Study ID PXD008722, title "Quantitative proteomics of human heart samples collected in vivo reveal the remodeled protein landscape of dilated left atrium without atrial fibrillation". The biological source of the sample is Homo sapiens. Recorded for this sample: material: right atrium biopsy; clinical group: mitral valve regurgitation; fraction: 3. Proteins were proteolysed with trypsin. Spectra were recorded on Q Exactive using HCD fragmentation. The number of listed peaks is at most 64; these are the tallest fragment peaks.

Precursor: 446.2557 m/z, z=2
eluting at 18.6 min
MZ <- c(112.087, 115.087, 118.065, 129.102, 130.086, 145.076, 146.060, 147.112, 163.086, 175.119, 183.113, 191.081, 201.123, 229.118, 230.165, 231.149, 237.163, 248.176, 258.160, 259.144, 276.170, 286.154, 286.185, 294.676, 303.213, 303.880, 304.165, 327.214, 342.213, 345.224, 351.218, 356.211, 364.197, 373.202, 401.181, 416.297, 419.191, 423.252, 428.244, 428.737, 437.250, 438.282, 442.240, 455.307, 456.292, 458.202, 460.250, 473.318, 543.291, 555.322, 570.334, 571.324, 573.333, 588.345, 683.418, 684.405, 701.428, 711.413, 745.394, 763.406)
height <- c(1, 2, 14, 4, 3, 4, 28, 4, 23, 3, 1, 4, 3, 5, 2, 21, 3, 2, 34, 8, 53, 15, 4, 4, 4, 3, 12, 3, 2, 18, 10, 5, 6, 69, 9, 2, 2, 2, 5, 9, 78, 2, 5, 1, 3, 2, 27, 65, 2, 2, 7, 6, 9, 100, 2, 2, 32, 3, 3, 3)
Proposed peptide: W(kyn)LDGIRK
Confidence: fairly high
Close rivals: none found
Elemental formula: C40H66N12O11
Precursor mass error: -0.6 ppm
Share of listed intensity explained: 72%
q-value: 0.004
Protein match: Cytochrome b-c1 complex subunit 7 (UQCRB, P14927)
Species: Homo sapiens
Peak annotations: 147.112 is y1; 303.213 is y2; 416.297 is y3; 473.318 is y4; 237.163 is y4 2+; 588.345 is y5; 294.676 is y5 2+; 701.428 is y6; 351.218 is y6 2+; 304.165 is b2; 419.191 is b3; 745.394 is b6; 373.202 is b6 2+; 129.102 is y1-H2O; 130.086 is y1-NH3; 286.185 is y2-NH3; 455.307 is y4-H2O; 456.292 is y4-NH3; 570.334 is y5-H2O; 571.324 is y5-NH3; 683.418 is y6-H2O; 684.405 is y6-NH3; 342.213 is y6-H2O 2+; 286.154 is b2-H2O; 401.181 is b3-H2O; 458.202 is b4-H2O; 364.197 is b6-H2O 2+; 163.086 is a1; 276.170 is a2; 437.250 is p-H2O 2+; 201.123 is LD-CO internal; 229.118 is LD internal; 327.214 is GIR internal; 442.240 is DGIR internal; 112.087 is R-NH3 immonium